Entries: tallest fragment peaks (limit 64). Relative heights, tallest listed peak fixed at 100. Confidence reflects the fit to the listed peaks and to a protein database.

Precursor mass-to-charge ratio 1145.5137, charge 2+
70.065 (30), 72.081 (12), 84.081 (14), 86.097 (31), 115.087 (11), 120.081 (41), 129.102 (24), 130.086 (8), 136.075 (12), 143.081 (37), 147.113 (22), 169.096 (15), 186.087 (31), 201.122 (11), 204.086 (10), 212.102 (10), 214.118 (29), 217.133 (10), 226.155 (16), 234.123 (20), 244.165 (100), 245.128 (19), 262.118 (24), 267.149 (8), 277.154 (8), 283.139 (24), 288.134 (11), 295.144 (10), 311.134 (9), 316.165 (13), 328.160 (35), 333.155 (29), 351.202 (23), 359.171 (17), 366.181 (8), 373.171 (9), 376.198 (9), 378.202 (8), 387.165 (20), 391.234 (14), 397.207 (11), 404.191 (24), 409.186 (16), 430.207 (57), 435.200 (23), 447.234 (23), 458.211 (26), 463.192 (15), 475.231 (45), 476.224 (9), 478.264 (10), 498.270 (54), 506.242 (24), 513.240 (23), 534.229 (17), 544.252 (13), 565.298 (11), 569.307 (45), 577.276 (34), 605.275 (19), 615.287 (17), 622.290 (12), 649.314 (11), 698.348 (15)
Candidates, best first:
1) AAANFFSASC(+71.04)VPC(+71.04)ADQSSFPK: very high
Mods: propionamide on C10 and propionamide on C13
Error: -2.9 ppm
From protein: Serotransferrin (TF, Q29443)
Species: Bos taurus
Precursor neutral mass: 2289.013 Da
Peaks accounted for: [(70.07, "imm P"), (72.08, "imm V"), (84.08, "imm K-NH3"), (115.09, "a2"), (120.08, "imm F"), (129.10, "y1-H2O"), (130.09, "y1-NH3"), (143.08, "b2"), (147.11, "y1"), (214.12, "b3"), (226.16, "y2-H2O"), (244.17, "y2"), (311.13, "b4-NH3"), (328.16, "b4"), (333.16, "internal ANF"), (391.23, "y3"), (404.19, "internal AANF"), (409.19, "internal NFF"), (447.23, "a5"), (475.23, "b5"), (478.26, "y4"), (565.30, "y5"), (605.28, "b6-NH3"), (622.29, "b6")]

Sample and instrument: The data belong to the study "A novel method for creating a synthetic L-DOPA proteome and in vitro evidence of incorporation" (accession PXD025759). The sample material stems from Homo sapiens. Digestion of the proteins employed trypsin. MS used: Q Exactive.